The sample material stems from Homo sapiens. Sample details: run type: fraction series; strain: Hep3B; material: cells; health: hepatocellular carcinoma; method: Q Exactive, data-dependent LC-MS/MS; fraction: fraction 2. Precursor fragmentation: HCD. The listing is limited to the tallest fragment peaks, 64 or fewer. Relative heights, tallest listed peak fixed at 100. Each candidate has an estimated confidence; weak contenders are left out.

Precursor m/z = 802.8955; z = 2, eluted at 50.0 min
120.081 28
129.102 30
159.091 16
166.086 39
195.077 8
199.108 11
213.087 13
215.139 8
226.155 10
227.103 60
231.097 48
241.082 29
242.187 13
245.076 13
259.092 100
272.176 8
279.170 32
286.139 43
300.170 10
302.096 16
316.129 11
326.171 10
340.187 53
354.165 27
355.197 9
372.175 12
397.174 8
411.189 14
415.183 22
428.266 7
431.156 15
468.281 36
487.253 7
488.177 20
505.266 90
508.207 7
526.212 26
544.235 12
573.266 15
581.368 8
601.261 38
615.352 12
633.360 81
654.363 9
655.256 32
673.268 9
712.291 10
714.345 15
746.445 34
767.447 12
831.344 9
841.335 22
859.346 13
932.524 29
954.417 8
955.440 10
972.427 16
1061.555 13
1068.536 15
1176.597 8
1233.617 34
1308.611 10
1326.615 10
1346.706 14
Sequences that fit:
- EELGDEWLKPELF [near certain]
Molecular formula: C75H109N15O24
Calculated mass: 1603.7770 Da
Precursor mass error: -0.3 ppm
Explained intensity: 82%
Cleavages seen: 9 of 12
Source protein: Deoxyribose-phosphate aldolase (DERA, Q9Y315)
Protein positions: 274-286
Measured neutral mass: 1603.776 Da
Ions assigned: 259.092 [b2]; 505.266 [y4]; 633.360 [y5]; 227.103 [internal PE]; 340.187 [internal PEL]; 231.097 [a2]; 286.139 [internal LGD]; 166.086 [y1]; 468.281 [internal LKPE]; 746.445 [y6]; 1233.617 [y10]; 655.256 [b6-H2O]; 279.170 [y2]; 932.524 [y7]; 241.082 [b2-H2O]; 120.081 [Imm-F]; 354.165 [b3-H2O]; 526.212 [b5-H2O]; 415.183 [internal ELGD]; 841.335 [b7-H2O]; 488.177 [internal GDEW]; 302.096 [internal GDE]; 159.091 [Imm-W]; 972.427 [b8]; 431.156 [internal DEW]; 411.189 [b4-H2O]; 1346.706 [y11]; 245.076 [internal DE]; 242.187 [internal LK]; 859.346 [b7]; 372.175 [b3]; 615.352 [y5-H2O]; 199.108 [internal PE-CO]; 316.129 [internal EW]; 1326.615 [b11]; 1308.611 [b11-H2O]; 226.155 [internal KP]; 300.170 [internal WL]; 673.268 [b6]; 355.197 [internal KPE]; 272.176 [internal WL-CO]; 1176.597 [y9]; 954.417 [b8-H2O]; 428.266 [internal WLK]; 487.253 [y4-H2O]